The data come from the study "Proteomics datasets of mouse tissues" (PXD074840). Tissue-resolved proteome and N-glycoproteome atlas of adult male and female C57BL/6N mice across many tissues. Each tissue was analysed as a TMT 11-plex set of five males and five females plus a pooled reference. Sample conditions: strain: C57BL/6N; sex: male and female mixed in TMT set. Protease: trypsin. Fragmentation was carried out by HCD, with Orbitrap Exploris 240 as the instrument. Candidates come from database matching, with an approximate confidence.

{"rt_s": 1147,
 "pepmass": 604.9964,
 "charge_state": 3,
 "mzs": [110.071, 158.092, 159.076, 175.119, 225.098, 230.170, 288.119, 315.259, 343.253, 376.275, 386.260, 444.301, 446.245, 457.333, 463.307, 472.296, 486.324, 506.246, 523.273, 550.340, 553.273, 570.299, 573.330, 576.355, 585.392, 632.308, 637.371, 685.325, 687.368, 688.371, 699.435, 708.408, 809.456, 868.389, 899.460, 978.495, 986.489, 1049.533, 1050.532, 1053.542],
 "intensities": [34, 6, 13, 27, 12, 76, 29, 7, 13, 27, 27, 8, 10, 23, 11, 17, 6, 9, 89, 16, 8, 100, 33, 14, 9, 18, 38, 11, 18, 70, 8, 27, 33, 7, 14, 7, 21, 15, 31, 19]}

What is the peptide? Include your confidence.
- VK(+229.16)QNQSTLDPNSPR	99%

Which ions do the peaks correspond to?
- y1-NH3, 158.092
- y1, 175.119
- cleaved tag, 230.170
- b2, 457.333
- y5-NH3, 553.273
- y5, 570.299
- b3, 585.392
- y6, 685.325
- b4, 699.435
- y8, 899.460
- y9, 986.489

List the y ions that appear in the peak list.
y1, y5, y6, y8 and y9.

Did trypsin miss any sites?
The enzyme failed to cut after K2, giving a count of 1.